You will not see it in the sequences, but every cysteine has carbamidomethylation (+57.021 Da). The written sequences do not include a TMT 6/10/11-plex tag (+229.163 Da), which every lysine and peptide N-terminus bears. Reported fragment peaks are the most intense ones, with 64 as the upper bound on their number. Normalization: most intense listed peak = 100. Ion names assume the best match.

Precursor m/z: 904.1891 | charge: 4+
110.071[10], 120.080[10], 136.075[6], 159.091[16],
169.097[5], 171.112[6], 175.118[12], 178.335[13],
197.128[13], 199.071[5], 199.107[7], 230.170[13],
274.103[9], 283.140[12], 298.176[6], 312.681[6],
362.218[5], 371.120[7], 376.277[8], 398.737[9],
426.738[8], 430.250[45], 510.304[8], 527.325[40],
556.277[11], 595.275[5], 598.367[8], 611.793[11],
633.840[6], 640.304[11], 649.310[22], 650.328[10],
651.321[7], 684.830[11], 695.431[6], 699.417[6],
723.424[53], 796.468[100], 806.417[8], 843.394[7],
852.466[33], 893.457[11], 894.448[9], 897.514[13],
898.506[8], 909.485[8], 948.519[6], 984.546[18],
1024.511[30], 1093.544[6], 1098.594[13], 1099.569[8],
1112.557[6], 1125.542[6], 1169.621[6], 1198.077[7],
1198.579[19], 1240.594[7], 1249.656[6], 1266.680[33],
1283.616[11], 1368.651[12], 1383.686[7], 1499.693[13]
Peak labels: 796.468 [y8]; 723.424 [b5]; 430.250 [b2]; 527.325 [y5]; 1266.680 [y13]; 852.466 [b6]; 1024.511 [b8]; 984.546 [y10]; 159.091 [imm. W]; 1098.594 [y11]; 897.514 [y9]; 197.128 [int(PV)]; 230.170 [intact tag]; 1499.693 [b13]; 1368.651 [b12]; 283.140 [int(PAN)]; 175.118 [y1]; 120.080 [imm. F]; 274.103 [int(SEG)]; 398.737 [y8^2]; 909.485 [b7]; 510.304 [y5-NH3]; 598.367 [y6]; 199.107 [int(TP)]; 1240.594 [b10]; 1249.656 [y13-NH3]; 171.112 [int(AV)]; 695.431 [a5]; 1093.544 [b9-H2O]; 699.417 [y7]; 1169.621 [y12]; 633.840 [y13^2]; 595.275 [int(PPVEGD)]; 169.097 [int(AP)]
Matches:
- EAPPVEGDSEGAMWTAVFDEPANSTPTAPGVVR: firm, 99%
Modified residues: only the fixed ones; Formula: C155[13C]4H242N39[15N]O54S; Calculated monoisotopic mass: 3612.7245 Da; Error: +0.8 ppm; Explained intensity: 68%; Bonds covered: 18 of 32; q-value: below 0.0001; Taxon: Homo sapiens; Order not fixed by the main ion series: E1-A2, P3-V5, S9-E10, G11-A12, W14-E20, P29-V32

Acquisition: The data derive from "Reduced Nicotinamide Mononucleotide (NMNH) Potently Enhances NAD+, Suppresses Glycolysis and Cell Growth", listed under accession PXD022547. Sample: Homo sapiens. The sample: material: cultured cells. Protease used: trypsin. Fragmentation: HCD; instrument: Orbitrap Fusion Lumos.